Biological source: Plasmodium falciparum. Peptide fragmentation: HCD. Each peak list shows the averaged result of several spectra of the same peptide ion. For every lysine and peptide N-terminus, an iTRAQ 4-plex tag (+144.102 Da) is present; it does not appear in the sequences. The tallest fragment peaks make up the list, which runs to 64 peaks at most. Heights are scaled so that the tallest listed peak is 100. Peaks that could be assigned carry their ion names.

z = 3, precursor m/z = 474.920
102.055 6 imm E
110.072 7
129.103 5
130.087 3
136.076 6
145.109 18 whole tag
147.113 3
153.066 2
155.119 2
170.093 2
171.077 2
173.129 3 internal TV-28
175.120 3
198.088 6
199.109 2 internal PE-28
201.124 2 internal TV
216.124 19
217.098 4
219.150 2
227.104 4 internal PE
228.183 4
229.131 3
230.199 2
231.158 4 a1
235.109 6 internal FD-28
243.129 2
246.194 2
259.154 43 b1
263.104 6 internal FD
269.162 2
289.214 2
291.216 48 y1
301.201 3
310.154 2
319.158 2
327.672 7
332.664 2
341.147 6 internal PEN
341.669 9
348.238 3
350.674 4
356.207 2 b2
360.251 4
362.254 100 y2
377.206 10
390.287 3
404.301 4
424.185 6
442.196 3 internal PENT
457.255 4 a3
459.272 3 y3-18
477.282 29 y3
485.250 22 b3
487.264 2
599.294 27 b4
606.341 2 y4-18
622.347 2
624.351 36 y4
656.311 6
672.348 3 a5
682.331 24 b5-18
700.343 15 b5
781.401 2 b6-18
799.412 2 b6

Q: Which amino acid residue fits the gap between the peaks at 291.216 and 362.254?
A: The step is 71.038; alanine (A) has residue mass 71.037 and matches it.

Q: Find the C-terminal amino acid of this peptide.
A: Lysine [K].

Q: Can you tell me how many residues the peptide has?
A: Number of residues: 10.

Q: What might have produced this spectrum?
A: NPENTVFDAK, probability 99%

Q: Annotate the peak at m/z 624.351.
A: The peak at m/z 624.351 is assigned to y4, which represents the last 4 residues (FDAK), charge 1+.

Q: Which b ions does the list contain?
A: b1, b2, b3, b4, b5 and b6.

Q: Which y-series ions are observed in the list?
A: y1, y2, y3 and y4.